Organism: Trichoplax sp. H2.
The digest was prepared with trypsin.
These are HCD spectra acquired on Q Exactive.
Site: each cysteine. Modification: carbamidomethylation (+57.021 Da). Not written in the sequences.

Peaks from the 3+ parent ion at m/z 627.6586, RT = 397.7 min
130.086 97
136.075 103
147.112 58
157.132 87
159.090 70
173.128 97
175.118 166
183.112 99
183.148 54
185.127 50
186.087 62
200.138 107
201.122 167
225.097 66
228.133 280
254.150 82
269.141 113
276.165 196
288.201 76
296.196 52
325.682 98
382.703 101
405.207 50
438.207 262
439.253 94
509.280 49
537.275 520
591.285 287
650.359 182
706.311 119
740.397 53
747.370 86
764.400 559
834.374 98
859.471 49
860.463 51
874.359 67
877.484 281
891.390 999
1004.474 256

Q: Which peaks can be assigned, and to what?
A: 175.118 y1+, 276.165 y2+, 405.207 y3+, 591.285 y4+, 706.311 y5+, 834.374 y6+, 891.390 y7+, 1004.474 y8+, 225.097 b2+, 438.207 b4+, 537.275 b5+, 269.141 b5++, 650.359 b6+, 325.682 b6++, 764.400 b7+, 382.703 b7++, 877.484 b8+, 874.359 y7-NH3+, 747.370 b7-NH3+, 859.471 b8-H2O+, 860.463 b8-NH3+, 509.280 a5+, 186.087 int(GQ), 200.138 int(IN-CO), 228.133 int(IN), 159.090 Imm-W

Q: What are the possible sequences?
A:
- HSNVVINLIGQDWETR (almost certain)

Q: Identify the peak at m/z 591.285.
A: The identity of the m/z 591.285 peak is y4+: the last 4 residues (WETR), charge 1+.

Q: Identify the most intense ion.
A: m/z 891.390 is identified as y7+, representing the last 7 residues (GQDWETR), charge 1+.